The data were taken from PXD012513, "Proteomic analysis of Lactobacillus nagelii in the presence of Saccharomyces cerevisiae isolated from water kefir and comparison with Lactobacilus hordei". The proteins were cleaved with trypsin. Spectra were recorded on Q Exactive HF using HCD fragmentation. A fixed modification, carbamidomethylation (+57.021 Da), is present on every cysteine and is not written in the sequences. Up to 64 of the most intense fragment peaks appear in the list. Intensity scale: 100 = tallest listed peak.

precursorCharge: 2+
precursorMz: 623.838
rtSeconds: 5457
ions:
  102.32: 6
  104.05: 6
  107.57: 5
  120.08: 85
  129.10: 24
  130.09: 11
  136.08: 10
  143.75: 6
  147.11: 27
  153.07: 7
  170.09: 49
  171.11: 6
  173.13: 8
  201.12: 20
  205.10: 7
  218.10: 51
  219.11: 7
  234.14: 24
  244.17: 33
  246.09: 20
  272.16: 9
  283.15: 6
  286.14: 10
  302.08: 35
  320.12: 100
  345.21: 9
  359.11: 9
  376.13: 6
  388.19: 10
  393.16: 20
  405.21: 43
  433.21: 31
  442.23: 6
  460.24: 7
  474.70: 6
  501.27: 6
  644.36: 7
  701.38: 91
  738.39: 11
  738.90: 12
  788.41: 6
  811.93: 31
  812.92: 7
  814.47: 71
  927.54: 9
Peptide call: FGDILGAIDTPK
Match probability: 0.99
Next best: n/a
Elemental formula: C57H91N13O18
Matched intensity: 60%
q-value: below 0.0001
Stretches of unproven order: F1-G2, A7-I8
Fragment annotation: 120.08 Imm-F, 129.10 y1-18, 130.09 y1-17, 147.11 y1, 171.11 internal LG, 205.10 b2, 244.17 y2, 286.14 internal GDI, 320.12 b3, 345.21 y3, 405.21 a4, 433.21 b4, 442.23 y4-18, 460.24 y4, 644.36 y6, 701.38 y7, 814.47 y8, 927.54 y9